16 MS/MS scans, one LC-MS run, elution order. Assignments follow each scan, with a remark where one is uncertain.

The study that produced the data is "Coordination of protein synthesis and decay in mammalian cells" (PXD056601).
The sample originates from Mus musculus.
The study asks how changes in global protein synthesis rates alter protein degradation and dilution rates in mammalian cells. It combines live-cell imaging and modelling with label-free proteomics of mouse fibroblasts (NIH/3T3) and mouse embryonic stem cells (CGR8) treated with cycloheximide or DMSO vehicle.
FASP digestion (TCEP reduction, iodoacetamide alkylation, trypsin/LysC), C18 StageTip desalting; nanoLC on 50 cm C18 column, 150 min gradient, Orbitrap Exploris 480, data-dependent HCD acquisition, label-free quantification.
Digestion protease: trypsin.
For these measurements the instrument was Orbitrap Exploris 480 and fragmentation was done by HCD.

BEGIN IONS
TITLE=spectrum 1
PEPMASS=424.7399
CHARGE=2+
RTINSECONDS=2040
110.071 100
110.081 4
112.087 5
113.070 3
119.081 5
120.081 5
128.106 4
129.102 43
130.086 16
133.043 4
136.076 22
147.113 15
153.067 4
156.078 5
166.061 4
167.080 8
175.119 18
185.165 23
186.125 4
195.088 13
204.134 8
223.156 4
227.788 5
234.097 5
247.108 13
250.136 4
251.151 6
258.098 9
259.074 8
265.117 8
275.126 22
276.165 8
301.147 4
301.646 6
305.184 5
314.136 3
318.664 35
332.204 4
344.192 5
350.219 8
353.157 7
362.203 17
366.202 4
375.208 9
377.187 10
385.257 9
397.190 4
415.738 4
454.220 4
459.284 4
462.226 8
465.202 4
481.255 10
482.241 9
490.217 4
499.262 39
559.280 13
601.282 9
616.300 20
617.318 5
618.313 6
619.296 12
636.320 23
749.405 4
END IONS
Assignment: VLHHGTGK
Assignment confidence: 0.99
Competing matches: none
Source protein: Ubiquitin carboxyl-terminal hydrolase 39 (Usp39, Q3TIX9) | Position in protein: 517-524
Peak labels: 147.113 y1; 204.134 y2; 305.184 y3; 362.203 y4; 499.262 y5; 250.136 y5(2+); 636.320 y6; 318.664 y6(2+); 749.405 y7; 375.208 y7(2+); 350.219 b3; 129.102 y1-H2O; 130.086 y1-NH3; 186.125 y2-H2O; 344.192 y4-H2O; 481.255 y5-H2O; 618.313 y6-H2O; 619.296 y6-NH3; 366.202 y7-H2O(2+); 332.204 b3-H2O; 185.165 a2; 415.738 prec-H2O(2+); 195.088 int(HG); 223.156 int(LH-CO); 251.151 int(LH); 275.126 int(HH); 353.157 int(HGTG); 110.071 imm H

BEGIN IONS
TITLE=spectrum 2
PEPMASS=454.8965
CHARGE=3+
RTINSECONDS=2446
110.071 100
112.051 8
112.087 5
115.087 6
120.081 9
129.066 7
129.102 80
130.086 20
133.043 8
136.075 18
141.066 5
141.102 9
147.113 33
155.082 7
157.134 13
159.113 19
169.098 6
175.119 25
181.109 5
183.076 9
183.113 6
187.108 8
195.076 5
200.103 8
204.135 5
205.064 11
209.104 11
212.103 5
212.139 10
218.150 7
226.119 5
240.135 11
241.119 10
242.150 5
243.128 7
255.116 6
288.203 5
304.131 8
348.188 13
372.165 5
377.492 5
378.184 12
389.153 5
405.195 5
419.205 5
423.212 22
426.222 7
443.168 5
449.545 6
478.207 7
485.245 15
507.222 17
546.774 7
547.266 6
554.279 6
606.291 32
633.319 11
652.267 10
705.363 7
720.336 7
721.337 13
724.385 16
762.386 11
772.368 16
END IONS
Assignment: AQAHEDIIHGSGK
Assignment confidence: 0.99
Competing matches: none
Source protein: Quinone oxidoreductase (Cryz, P47199) | Position in protein: 311-323
Peak labels: 147.113 y1; 204.135 y2; 348.188 y4; 485.245 y5; 243.128 y5(2+); 546.774 y10(2+); 200.103 b2; 652.267 b6; 129.102 y1-H2O; 130.086 y1-NH3; 187.108 y2-NH3; 183.076 b2-NH3; 110.071 imm H

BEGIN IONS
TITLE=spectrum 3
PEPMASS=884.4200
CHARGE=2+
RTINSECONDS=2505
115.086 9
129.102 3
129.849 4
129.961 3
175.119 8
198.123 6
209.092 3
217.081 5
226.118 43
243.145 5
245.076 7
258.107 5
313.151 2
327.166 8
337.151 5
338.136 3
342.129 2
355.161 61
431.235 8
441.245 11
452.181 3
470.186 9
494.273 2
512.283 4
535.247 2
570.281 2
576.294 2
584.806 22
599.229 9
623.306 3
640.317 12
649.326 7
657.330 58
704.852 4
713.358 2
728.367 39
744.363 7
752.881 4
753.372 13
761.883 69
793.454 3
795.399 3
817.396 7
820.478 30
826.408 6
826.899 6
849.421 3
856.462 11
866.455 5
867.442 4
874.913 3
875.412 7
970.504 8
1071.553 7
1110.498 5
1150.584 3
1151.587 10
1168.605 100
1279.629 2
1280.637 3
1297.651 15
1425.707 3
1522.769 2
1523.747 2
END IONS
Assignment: DEPQEPTNKAPEQQR at M+1
Assignment confidence: 0.99
Competing matches: none
Source protein: Nucleoprotein TPR (Tpr, F6ZDS4) | Position in protein: 1699-1713
Peak labels: 175.119 y1; 431.235 y3; 657.330 y5; 728.367 y6; 856.462 y7; 970.504 y8; 1071.553 y9; 1168.605 y10; 584.806 y10(2+); 1297.651 y11; 649.326 y11(2+); 1425.707 y12; 713.358 y12(2+); 1522.769 y13; 761.883 y13(2+); 826.408 y14(2+); 245.076 b2; 342.129 b3; 470.186 b4; 599.229 b5; 1110.498 b10; 1150.584 y10-H2O; 1151.587 y10-NH3; 576.294 y10-NH3(2+); 1279.629 y11-H2O; 752.881 y13-H2O(2+); 753.372 y13-NH3(2+); 817.396 y14-H2O(2+); 452.181 b4-H2O; 217.081 a2; 874.913 prec-H2O(2+); 875.412 prec-NH3(2+); 198.123 int(PQ-CO); 226.118 int(PQ); 243.145 int(NK); 258.107 int(QE); 313.151 int(PTN); 337.151 int(EPQ-H2O); 355.161 int(EPQ); 441.245 int(PTNK); 512.283 int(PTNKA); 1280.637 y11-H2O iso1

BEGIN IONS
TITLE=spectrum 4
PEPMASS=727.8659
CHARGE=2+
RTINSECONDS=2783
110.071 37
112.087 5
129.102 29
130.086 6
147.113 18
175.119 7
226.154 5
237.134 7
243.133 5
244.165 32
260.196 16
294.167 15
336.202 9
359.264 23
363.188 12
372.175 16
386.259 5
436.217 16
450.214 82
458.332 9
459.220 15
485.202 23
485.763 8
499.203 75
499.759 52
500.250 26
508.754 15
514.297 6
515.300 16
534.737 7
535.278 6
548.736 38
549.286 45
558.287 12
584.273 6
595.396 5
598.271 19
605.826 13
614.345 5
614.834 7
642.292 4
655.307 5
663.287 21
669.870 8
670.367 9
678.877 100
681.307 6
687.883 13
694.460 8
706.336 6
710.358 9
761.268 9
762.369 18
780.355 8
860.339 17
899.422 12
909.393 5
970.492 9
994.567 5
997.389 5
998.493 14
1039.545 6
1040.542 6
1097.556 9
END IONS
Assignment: RHS(ph)GQDVHVVLK
Assignment confidence: 0.99
Competing matches: none
Source protein: NSFL1 cofactor p47 (Nsfl1c, Q9CZ44) | Position in protein: 174-185
Peak labels: 147.113 y1; 260.196 y2; 359.264 y3; 458.332 y4; 595.396 y5; 694.460 y6; 994.567 y9; 294.167 b2; 761.268 b6; 860.339 b7; 997.389 b8; 499.203 b8(2+); 548.736 b9(2+); 598.271 b10(2+); 129.102 y1-H2O; 130.086 y1-NH3; 363.188 b3-H3PO4; 762.369 b7-H3PO4; 899.422 b8-H3PO4; 450.214 b8-H3PO4(2+); 998.493 b9-H3PO4; 1097.556 b10-H3PO4; 549.286 b10-H3PO4(2+); 605.826 b11-H3PO4(2+); 678.877 prec-H3PO4(2+); 237.134 int(VH); 336.202 int(VHV); 110.071 imm H; 112.087 imm R-NH3

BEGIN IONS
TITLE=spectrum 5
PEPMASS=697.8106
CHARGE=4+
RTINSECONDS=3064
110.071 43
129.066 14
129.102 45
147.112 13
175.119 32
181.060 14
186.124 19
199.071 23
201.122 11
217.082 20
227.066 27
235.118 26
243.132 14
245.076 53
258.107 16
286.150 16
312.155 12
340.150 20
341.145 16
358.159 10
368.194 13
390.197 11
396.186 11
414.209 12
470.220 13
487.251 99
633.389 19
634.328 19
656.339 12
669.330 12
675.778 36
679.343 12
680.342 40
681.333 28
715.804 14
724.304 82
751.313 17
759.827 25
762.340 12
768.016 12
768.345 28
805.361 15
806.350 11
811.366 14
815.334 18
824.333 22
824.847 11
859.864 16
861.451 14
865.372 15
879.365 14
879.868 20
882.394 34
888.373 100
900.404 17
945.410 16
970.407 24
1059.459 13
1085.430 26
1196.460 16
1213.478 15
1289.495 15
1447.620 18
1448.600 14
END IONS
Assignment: EDLEGKNNLGAEAPHQN(deam)GEC(cam)HPNEK
Assignment confidence: 0.98
Competing matches: none
Source protein: Heat shock protein 105 kDa (Hsph1, Q61699) | Position in protein: 826-850
Peak labels: 147.112 y1; 390.197 y3; 487.251 y4; 970.407 y8; 1085.430 y9; 1213.478 y10; 675.778 y11(2+); 1447.620 y12; 724.304 y12(2+); 759.827 y13(2+); 824.333 y14(2+); 859.864 y15(2+); 888.373 y16(2+); 768.016 y21(3+); 245.076 b2; 358.159 b3; 900.404 b8; 129.102 y1-H2O; 470.220 y4-NH3; 1196.460 y10-NH3; 751.313 y13-NH3(2+); 815.334 y14-H2O(2+); 879.365 y16-H2O(2+); 879.868 y16-NH3(2+); 227.066 b2-H2O; 340.150 b3-H2O; 768.345 b7-H2O; 882.394 b8-H2O; 217.082 a2; 129.066 int(GA); 186.124 int(GK); 235.118 int(PH); 243.132 int(LE); 258.107 int(GAE); 341.145 int(PNE); 414.209 int(GKNN); 110.071 imm H

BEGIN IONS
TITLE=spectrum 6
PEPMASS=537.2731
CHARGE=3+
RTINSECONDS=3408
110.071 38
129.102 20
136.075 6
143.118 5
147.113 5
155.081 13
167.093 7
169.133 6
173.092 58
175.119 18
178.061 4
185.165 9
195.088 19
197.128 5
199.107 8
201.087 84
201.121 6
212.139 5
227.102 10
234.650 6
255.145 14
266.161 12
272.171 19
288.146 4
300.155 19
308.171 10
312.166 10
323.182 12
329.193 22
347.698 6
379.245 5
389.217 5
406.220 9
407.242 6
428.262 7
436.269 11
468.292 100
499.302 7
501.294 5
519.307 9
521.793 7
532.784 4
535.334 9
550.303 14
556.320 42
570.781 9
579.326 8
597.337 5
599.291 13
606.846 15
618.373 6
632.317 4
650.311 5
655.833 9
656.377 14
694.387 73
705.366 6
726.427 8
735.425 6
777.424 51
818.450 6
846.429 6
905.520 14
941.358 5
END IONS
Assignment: AEVLGHKT(ph)PEPVPR
Assignment confidence: 0.99
Competing matches: none
Source protein: Septin-9 (Septin9, Q80UG5) | Position in protein: 136-149
Peak labels: 175.119 y1; 272.171 y2; 468.292 y4; 234.650 y4(2+); 597.337 y5; 694.387 y6; 347.698 y6(2+); 570.781 y9(2+); 599.291 y10(2+); 655.833 y11(2+); 705.366 y12(2+); 201.087 b2; 300.155 b3; 255.145 y2-NH3; 579.326 y5-H2O; 777.424 y7-H3PO4; 389.217 y7-H3PO4(2+); 905.520 y8-H3PO4; 521.793 y9-H3PO4(2+); 550.303 y10-H3PO4(2+); 606.846 y11-H3PO4(2+); 656.377 y12-H3PO4(2+); 818.450 b8-H3PO4; 173.092 a2; 167.093 int(GH-CO); 169.133 int(PV-CO); 195.088 int(GH); 197.128 int(PV); 199.107 int(PE-CO); 227.102 int(PE); 266.161 int(HK); 308.171 int(LGH); 323.182 int(GHK); 407.242 int(VLGH); 436.269 int(LGHK); 110.071 imm H

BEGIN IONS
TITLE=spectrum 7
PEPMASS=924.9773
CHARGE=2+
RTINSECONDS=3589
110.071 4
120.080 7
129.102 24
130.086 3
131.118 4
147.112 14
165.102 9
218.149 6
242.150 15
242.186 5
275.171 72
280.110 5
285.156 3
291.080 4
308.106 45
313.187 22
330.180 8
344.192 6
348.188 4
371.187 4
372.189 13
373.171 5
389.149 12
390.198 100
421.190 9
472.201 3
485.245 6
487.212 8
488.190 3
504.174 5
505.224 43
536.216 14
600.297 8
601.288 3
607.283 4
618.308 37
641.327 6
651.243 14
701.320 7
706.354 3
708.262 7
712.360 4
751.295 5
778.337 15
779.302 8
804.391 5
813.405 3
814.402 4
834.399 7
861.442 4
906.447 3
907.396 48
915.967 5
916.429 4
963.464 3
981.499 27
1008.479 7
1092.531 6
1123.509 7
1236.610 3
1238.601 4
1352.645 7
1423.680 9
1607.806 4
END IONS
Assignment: LKLEQ(deam)IDGHISEHNSK
Assignment confidence: 0.80
Competing matches: LKLEQIDGHISEHNSK at M+1, probability 0.05
Either deamidation, or the instrument picked a heavier isotope.
Source protein: Structural maintenance of chromosomes protein 4 (Smc4, Q8CG47) | Position in protein: 1014-1029
Peak labels, assuming the first: 147.112 y1; 348.188 y3; 485.245 y4; 701.320 y6; 814.402 y7; 1008.479 y9; 1123.509 y10; 804.391 y14(2+); 242.186 b2; 129.102 y1-H2O; 130.086 y1-NH3; 330.180 y3-H2O; 915.967 prec-H2O(2+); 110.071 imm H

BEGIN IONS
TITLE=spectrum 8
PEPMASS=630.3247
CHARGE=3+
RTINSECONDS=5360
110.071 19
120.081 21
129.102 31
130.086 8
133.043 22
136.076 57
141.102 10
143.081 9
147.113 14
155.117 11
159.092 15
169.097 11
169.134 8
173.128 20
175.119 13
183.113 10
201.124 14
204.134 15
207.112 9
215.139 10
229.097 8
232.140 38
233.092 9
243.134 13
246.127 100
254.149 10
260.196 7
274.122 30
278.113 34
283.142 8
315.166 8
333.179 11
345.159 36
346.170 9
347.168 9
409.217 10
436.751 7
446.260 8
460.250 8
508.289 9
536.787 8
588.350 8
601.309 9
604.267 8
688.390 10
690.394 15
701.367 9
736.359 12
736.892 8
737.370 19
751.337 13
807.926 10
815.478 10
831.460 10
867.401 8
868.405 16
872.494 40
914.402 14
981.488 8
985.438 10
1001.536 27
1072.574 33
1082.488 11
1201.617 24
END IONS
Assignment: C(cam)LAAASLEAEGGGLKLDGR at M+1
Assignment confidence: 0.99
Competing matches: none
Source protein: RNA-binding protein 28 (Rbm28, Q8CGC6) | Position in protein: 382-400
Peak labels: 175.119 y1; 232.140 y2; 347.168 y3; 460.250 y4; 588.350 y5; 815.478 y8; 872.494 y9; 436.751 y9(2+); 1001.536 y10; 1072.574 y11; 536.787 y11(2+); 1201.617 y12; 601.309 y12(2+); 701.367 y14(2+); 736.892 y15(2+); 807.926 y17(2+); 274.122 b2; 345.159 b3; 133.043 a1; 246.127 a2; 143.081 int(AA); 173.128 int(SL-CO); 183.113 int(SL-H2O); 201.124 int(SL); 215.139 int(LE-CO); 243.134 int(LE)

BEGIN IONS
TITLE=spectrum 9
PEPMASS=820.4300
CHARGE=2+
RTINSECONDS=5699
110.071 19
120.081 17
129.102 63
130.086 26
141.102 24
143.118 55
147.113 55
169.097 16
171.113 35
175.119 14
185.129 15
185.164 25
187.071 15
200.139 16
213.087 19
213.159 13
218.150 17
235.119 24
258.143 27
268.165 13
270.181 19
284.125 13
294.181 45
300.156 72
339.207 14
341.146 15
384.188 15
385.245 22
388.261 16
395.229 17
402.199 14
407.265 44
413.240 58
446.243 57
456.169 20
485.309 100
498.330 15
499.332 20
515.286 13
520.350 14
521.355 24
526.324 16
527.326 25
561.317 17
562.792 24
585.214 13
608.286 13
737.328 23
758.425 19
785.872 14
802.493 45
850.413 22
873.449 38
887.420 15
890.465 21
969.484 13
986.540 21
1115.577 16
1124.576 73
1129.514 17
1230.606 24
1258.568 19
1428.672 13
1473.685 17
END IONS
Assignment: AVSSGLPHMIEELQK at M+1
Assignment confidence: 0.99
Competing matches: none
Source protein: Cullin-2 (Cul2, Q9D4H8) | Position in protein: 303-317
Peak labels: 147.113 y1; 890.465 y7; 1124.576 y9; 562.792 y9(2+); 171.113 b2; 258.143 b3; 402.199 b5; 515.286 b6; 129.102 y1-H2O; 130.086 y1-NH3; 384.188 b5-H2O; 143.118 a2; 268.165 int(GLP); 608.286 int(PHMIE); 737.328 int(PHMIEE); 110.071 imm H

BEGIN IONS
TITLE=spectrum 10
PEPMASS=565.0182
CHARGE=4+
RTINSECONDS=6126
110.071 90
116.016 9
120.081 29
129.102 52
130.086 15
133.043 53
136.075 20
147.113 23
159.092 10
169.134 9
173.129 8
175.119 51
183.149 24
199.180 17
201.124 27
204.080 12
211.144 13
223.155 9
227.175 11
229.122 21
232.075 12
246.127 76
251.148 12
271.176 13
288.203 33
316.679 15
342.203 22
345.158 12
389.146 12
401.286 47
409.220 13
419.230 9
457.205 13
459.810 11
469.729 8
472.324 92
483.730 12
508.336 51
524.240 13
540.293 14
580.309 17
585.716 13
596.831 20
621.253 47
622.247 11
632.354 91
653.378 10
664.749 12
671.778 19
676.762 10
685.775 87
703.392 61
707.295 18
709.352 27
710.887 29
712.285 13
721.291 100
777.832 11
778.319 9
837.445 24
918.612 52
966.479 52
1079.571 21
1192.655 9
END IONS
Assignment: IGTHN(deam)GTFHC(cam)DEALAC(cam)ALLR
Assignment confidence: 0.90
Competing matches: none
Source protein: MYG1 exonuclease (Myg1, Q9JK81) | Position in protein: 46-65
Peak labels: 175.119 y1; 288.203 y2; 401.286 y3; 472.324 y4; 632.354 y5; 316.679 y5(2+); 703.392 y6; 409.220 b4; 483.730 b9(2+); 621.253 b11(2+); 685.775 b12(2+); 721.291 b13(2+); 777.832 b14(2+); 271.176 y2-NH3; 676.762 b12-H2O(2+); 712.285 b13-H2O(2+); 199.180 int(LL-CO); 204.080 int(AC(cam)-CO); 227.175 int(LL); 232.075 int(AC(cam)); 345.158 int(LAC(cam)); 110.071 imm H; 120.081 imm F; 133.043 imm C(cam)

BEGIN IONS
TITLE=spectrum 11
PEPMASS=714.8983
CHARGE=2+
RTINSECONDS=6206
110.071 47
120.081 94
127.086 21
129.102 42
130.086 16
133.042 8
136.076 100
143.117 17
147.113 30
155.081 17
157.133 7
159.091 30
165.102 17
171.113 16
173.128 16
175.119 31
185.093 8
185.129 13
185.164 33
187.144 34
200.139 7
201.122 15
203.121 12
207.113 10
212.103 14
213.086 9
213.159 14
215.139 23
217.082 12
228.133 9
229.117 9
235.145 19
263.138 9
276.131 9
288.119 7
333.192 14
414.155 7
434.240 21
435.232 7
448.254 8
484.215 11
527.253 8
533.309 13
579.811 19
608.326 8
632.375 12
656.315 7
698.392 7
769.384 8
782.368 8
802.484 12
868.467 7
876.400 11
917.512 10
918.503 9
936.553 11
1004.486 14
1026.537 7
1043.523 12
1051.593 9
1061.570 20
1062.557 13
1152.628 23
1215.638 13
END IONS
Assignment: VLGPGSDGIVVTWK at M+1
Assignment confidence: 0.99
Competing matches: none
Source protein: Triple functional domain protein (Trio, Q0KL02) | Position in protein: 2779-2792
Peak labels: 147.113 y1; 333.192 y2; 434.240 y3; 533.309 y4; 632.375 y5; 802.484 y7; 917.512 y8; 1061.570 y10; 579.811 y11(2+); 1215.638 y12; 608.326 y12(2+); 213.159 b2; 129.102 y1-H2O; 130.086 y1-NH3; 185.164 a2; 212.103 int(GPG); 159.091 imm W

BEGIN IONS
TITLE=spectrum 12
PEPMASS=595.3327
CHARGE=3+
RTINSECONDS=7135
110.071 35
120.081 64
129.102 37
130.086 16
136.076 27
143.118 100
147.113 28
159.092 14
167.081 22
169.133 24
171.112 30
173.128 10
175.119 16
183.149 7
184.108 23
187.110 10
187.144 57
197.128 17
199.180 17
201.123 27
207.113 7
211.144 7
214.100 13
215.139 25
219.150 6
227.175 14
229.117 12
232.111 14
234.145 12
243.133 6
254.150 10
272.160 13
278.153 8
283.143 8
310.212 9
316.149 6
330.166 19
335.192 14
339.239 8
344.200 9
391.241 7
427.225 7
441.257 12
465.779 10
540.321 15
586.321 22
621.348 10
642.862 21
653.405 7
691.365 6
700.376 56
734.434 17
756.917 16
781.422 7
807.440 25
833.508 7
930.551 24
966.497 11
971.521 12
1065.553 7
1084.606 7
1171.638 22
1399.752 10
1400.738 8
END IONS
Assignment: SALLDSIQN(-nh3)LQVALTSK
Assignment confidence: 0.15
Competing matches: SALLDSIQ(-nh3)NLQVALTSK, probability 0.10; SALLDSIQNLQ(-nh3)VALTSK, probability 0.10; anything else, probability 0.65
Same sequence; the site is what is uncertain.
Peak labels, assuming the first: 147.113 y1; 234.145 y2; 335.192 y3; 1084.606 y10; 642.862 y12(2+); 1399.752 y13; 756.917 y14(2+); 272.160 b3; 129.102 y1-H2O; 130.086 y1-NH3; 159.092 y3-H2O(2+); 691.365 y13-H2O(2+); 254.150 b3-H2O

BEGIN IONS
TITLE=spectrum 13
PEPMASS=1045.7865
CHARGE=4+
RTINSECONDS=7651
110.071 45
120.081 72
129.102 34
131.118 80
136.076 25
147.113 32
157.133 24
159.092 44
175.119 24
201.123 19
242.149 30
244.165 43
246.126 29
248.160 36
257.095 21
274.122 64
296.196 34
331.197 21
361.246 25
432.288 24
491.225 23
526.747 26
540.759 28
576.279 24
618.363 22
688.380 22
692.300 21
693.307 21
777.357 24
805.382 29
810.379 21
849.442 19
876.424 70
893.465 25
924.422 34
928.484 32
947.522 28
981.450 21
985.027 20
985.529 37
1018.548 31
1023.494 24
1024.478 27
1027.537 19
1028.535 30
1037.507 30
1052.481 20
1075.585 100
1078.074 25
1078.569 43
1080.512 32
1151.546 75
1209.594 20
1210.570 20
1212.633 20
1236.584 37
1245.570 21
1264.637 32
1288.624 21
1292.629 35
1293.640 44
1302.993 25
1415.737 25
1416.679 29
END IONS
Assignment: LC(cam)PFLEDHKEDILC(cam)GPVWLASGLDLSGHAGMLTLTSPK at M+2
Assignment confidence: 0.90
Competing matches: none
Source protein: Dual E2 ubiquitin-conjugating enzyme/E3 ubiquitin-protein ligase BIRC6 (Birc6, O88738) | Position in protein: 1174-1211
Peak labels: 147.113 y1; 244.165 y2; 331.197 y3; 947.522 y9; 1018.548 y10; 1212.633 y12; 849.442 y17(2+); 928.484 y19(2+); 985.027 y20(2+); 1078.074 y21(2+); 274.122 b2; 129.102 y1-H2O; 246.126 a2; 110.071 imm H; 120.081 imm F; 159.092 imm W; 985.529 y20(2+) iso1; 1078.569 y21(2+) iso1

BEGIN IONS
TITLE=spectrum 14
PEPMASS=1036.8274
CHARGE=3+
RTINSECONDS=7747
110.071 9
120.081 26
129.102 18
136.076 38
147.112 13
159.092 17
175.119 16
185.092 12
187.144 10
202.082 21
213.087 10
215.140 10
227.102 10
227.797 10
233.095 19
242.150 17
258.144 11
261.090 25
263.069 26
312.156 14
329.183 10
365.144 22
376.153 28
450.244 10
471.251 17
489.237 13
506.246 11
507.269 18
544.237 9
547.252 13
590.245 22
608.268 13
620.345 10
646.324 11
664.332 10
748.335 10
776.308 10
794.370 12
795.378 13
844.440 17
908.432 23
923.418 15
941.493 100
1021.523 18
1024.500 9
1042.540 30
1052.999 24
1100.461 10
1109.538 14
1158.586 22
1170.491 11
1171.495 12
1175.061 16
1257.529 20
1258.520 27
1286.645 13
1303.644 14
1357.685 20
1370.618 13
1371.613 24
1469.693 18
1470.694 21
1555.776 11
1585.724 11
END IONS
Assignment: EMLQGTVMLGFADEEVAQHLC(cam)QIGQFR at M+1
Assignment confidence: 0.95
Competing matches: none
Source protein: Interferon-induced 35 kDa protein homolog (Ifi35, Q9D8C4) | Position in protein: 173-199
Peak labels: 175.119 y1; 450.244 y3; 507.269 y4; 620.345 y5; 908.432 y7; 1021.523 y8; 1158.586 y9; 1286.645 y10; 1357.685 y11; 1024.500 y17(2+); 1052.999 y18(2+); 1109.538 y19(2+); 1175.061 y20(2+); 1303.644 y23(2+); 261.090 b2; 233.095 a2; 258.144 int(GTV); 110.071 imm H; 120.081 imm F

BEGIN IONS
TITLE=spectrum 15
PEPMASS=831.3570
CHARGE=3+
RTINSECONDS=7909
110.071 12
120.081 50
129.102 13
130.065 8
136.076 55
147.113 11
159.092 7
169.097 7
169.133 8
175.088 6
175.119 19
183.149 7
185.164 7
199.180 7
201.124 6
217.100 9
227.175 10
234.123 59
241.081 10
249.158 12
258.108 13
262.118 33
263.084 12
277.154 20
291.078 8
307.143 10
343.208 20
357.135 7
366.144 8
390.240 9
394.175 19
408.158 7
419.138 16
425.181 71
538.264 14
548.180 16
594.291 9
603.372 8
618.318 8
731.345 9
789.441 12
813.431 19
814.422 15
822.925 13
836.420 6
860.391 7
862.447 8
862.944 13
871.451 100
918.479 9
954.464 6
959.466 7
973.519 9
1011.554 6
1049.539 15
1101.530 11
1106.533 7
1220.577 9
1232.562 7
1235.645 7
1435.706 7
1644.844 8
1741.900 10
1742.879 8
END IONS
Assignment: C(pyrocam)FQEMLEEEEEHEWFIPAR
Assignment confidence: 0.40
Competing matches: anything else, probability 0.60
Peak labels: 175.119 y1; 343.208 y3; 789.441 y6; 918.479 y7; 291.078 b2; 419.138 b3; 548.180 b4; 263.084 a2; 110.071 imm H; 120.081 imm F; 159.092 imm W

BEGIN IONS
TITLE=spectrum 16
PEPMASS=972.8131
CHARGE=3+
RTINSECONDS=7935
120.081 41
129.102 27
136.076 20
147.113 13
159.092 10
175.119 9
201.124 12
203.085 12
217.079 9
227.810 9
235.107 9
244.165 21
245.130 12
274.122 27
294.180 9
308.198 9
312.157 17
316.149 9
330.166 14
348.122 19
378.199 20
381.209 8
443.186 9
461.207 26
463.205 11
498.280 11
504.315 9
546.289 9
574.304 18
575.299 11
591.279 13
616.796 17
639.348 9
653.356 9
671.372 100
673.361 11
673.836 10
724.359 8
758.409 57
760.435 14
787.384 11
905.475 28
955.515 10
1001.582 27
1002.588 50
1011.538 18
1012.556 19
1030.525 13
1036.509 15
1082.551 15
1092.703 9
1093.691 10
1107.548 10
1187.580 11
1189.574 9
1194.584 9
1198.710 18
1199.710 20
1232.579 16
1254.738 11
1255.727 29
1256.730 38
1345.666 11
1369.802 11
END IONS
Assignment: MAALGTDKELSDLLDFSAMFSPPVSSGK at M+2
Assignment confidence: 0.99
Competing matches: none
Source protein: Transcription factor 4 (Tcf4, Q60722) | Position in protein: 7-34
Peak labels: 147.113 y1; 378.199 y4; 671.372 y7; 758.409 y8; 905.475 y9; 1036.509 y10; 1107.548 y11; 1194.584 y12; 203.085 b2; 274.122 b3; 1030.525 b10; 1232.579 b12; 616.796 b12(2+); 1345.666 b13; 787.384 b15(2+); 129.102 y1-H2O; 653.356 y7-H2O; 294.180 int(PPV); 312.157 int(ELS-H2O); 316.149 int(LSD); 330.166 int(ELS); 120.081 imm F